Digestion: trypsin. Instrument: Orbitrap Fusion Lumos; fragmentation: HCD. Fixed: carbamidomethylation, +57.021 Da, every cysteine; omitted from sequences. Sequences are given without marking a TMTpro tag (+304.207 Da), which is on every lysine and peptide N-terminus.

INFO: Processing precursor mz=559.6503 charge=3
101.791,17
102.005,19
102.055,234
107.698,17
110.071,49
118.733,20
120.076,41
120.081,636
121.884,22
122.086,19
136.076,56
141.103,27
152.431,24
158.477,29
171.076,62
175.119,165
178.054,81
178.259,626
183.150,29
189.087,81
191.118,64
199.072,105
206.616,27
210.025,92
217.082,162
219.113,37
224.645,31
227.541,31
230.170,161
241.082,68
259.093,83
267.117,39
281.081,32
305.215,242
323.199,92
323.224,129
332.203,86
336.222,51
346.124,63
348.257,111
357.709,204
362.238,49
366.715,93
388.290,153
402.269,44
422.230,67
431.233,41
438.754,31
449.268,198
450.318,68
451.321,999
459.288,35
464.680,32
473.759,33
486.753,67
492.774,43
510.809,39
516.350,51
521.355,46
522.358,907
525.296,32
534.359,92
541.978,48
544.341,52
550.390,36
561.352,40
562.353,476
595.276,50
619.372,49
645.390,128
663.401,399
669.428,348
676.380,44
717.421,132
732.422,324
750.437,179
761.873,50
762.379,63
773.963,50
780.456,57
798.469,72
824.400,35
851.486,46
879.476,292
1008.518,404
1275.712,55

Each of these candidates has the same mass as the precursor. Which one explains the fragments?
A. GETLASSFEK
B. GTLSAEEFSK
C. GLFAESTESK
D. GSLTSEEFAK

Candidate D.

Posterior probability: 99%
Assigned peaks: 451.321 y1; 522.358 y2; 120.081 imm. F; 562.353 b3; 1008.518 b7; 663.401 b4; 669.428 y3; 732.422 b5-H2O; 879.476 b6; 305.215 tag ion; 102.055 imm. E; 449.268 b2; 750.437 b5; 217.082 int(SE); 645.390 b4-H2O; 199.072 int(SE-H2O); 534.359 a3; 259.093 int(EE); 189.087 int(TS); 798.469 y4; 241.082 int(EE-H2O); 191.118 int(FA-CO); 346.124 int(SEE); 171.076 int(TS-H2O); 780.456 y4-H2O; 544.341 b3-H2O; 362.238 b1; 851.486 a6; 219.113 int(FA)